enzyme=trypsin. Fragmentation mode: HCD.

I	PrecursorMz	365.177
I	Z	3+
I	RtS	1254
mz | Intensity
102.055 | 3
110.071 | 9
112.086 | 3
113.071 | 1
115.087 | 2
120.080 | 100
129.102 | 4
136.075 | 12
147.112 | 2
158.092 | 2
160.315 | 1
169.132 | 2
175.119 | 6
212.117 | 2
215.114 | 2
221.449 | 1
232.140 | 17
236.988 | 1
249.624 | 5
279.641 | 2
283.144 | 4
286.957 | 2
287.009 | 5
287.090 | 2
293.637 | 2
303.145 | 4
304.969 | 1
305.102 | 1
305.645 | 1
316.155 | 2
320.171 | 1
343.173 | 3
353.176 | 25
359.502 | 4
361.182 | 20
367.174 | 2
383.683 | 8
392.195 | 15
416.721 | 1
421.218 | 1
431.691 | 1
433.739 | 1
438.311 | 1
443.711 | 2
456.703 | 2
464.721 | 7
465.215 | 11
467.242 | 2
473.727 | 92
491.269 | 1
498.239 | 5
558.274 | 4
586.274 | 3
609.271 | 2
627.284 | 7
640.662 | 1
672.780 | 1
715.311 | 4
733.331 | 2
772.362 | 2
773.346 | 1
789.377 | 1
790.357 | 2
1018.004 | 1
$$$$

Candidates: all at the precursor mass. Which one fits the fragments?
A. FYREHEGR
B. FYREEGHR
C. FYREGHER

Which one? A, FYREHEGR. Matches (b and y ions) = 11 for A, 7 for B and 8 for C.

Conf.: high
Peaks accounted for: 175.119 [y1+], 232.140 [y2+], 361.182 [y3+], 498.239 [y4+], 249.624 [y4++], 627.284 [y5+], 392.195 [y6++], 473.727 [y7++], 316.155 [y7+++], 467.242 [b3+], 367.174 [b5++], 431.691 [b6++], 158.092 [y1-NH3+], 215.114 [y2-NH3+], 343.173 [y3-H2O+], 609.271 [y5-H2O+], 383.683 [y6-NH3++], 464.721 [y7-H2O++], 465.215 [y7-NH3++], 283.144 [a2+], 359.502 [p-NH3+++], 320.171 [internal YR], 586.274 [internal YREH], 102.055 [Imm-E], 110.071 [Imm-H], 112.086 [Imm-R-NH3], 120.080 [Imm-F], 136.075 [Imm-Y]